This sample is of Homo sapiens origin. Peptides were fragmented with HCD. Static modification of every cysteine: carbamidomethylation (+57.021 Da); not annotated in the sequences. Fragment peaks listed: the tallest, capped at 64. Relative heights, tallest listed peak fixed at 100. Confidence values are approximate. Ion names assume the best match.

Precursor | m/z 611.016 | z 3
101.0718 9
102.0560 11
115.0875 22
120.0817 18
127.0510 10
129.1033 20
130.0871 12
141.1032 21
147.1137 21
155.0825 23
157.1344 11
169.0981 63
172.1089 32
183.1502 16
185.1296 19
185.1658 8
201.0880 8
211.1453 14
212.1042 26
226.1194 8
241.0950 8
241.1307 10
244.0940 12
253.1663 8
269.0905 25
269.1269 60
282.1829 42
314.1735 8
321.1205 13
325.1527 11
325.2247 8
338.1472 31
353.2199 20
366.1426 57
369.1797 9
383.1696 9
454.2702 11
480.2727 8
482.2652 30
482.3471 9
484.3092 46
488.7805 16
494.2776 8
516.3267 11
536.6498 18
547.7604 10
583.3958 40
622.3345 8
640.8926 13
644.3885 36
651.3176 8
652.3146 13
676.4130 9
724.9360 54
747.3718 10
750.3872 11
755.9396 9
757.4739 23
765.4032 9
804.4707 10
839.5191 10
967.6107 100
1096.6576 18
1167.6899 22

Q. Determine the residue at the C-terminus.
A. Lysine (K)

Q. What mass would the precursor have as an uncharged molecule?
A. Computed: 1830.026 Da. Method: (m/z − 1.00728) × 3.

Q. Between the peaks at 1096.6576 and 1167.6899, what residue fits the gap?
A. Gap 71.0323: alanine (A), residue mass 71.0371.

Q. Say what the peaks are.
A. 147.1137 = y1 +K, 516.3267 = y4 +NVR, 644.3885 = y5 +Q, 757.4739 = y6 +I, 967.6107 = y8 +PL, 484.3092 = y8++, 1096.6576 = y9 +E, 1167.6899 = y10 +A, 640.8926 = y11++ +L, 676.4130 = y12++ +A, 724.9360 = y13++ +P, 212.1042 = b3 +GGP, 269.1269 = b4 +G, 383.1696 = b5 +N, 129.1033 = y1-H2O, 130.0871 = y1-NH3, 366.1426 = b5-NH3, 241.1307 = a4, 141.1032 = int(PA-CO), 155.0825 = int(GP), 157.1344 = int(AL-CO), 169.0981 = int(PA), 183.1502 = int(PL-CO), 185.1296 = int(AL), 201.0880 = int(AE), 211.1453 = int(PL), 282.1829 = int(PAL), 314.1735 = int(LAE), 353.2199 = int(PALA), 482.2652 = int(PALAE), 101.0718 = imm. Q, 102.0560 = imm. E

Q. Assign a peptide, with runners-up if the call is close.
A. GGPGNPALAEPLIQNVRK, near certain

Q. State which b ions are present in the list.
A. b3, b4 and b5.

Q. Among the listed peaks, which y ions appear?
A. y1, y4, y5, y6, y8, y9, y10, y11, y12 and y13.

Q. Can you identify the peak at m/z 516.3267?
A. The m/z 516.3267 peak is y4, meaning the last 4 residues (NVRK), charge 1+.